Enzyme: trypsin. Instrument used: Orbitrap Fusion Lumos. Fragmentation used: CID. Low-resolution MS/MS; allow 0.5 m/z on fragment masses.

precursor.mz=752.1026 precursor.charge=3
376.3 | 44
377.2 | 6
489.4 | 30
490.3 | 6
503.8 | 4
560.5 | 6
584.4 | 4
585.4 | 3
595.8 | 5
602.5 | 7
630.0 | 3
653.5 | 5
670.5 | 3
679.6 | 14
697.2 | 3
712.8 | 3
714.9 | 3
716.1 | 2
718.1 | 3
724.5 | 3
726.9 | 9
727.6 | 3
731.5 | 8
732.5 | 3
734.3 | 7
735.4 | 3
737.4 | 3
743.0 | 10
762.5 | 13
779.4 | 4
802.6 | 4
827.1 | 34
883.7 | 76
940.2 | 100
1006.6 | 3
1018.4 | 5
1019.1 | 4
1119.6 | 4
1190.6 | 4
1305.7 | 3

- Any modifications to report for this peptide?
  Yes, as follows: a TMT 6/10/11-plex tag on the N-terminus and a TMT 6/10/11-plex tag on K16.

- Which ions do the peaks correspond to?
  [(940.2, "b15(2+)"), (883.7, "b14(2+)"), (376.3, "y1"), (827.1, "b13(2+)"), (489.4, "y2"), (762.5, "b12(2+)"), (726.9, "b11(2+)"), (731.5, "y4"), (602.5, "y3"), (377.2, "b1"), (560.5, "b8(2+)"), (595.8, "b9(2+)"), (653.5, "b10(2+)"), (1190.6, "b9"), (802.6, "y5"), (779.4, "a5"), (1119.6, "b8"), (584.4, "y3-18"), (724.5, "y11(2+)"), (718.1, "b11-18(2+)"), (1006.6, "b7"), (1305.7, "b10"), (732.5, "y4 M+1")]

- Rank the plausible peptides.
  (tmt)-FLTSEQALADFAELIK(tmt) (very strong)

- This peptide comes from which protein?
  Lysosomal Pro-X carboxypeptidase (PRCP, P42785), residues 144 to 159.

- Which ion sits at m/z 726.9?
  m/z 726.9: b11(2+), the first 11 residues (FLTSEQALADF), charge 2+.